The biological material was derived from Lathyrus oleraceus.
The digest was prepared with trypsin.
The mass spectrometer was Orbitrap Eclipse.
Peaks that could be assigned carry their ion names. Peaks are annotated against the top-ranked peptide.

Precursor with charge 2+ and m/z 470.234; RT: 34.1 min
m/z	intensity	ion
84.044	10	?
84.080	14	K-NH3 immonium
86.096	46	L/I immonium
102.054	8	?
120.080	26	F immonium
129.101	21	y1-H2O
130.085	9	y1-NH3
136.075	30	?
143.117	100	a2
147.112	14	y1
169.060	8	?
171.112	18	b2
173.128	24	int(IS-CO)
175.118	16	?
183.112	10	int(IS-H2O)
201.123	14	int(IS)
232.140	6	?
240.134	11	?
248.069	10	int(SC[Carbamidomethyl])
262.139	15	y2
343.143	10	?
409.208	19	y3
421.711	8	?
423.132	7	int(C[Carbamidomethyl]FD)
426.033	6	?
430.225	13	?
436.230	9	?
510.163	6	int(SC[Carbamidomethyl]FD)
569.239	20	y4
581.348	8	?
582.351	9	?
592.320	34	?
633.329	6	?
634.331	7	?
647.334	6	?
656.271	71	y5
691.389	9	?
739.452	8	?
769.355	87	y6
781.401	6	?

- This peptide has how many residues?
  Peptide length = 8 residues.

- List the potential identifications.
  AVISC[Carbamidomethyl]FDK [very high]

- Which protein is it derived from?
  4-hydroxy-tetrahydrodipicolinate reductase (KIW84_042735, A0A9D4XFA7, Pisum sativum), residues 240 to 247.

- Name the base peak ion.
  Assignment for m/z 143.117: a2, i.e. the first 2 residues (AV), charge 1+, minus CO.

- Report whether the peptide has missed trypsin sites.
  None were missed.

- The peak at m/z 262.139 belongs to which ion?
  That's y2 at m/z 262.139, in other words the last 2 residues (DK), charge 1+.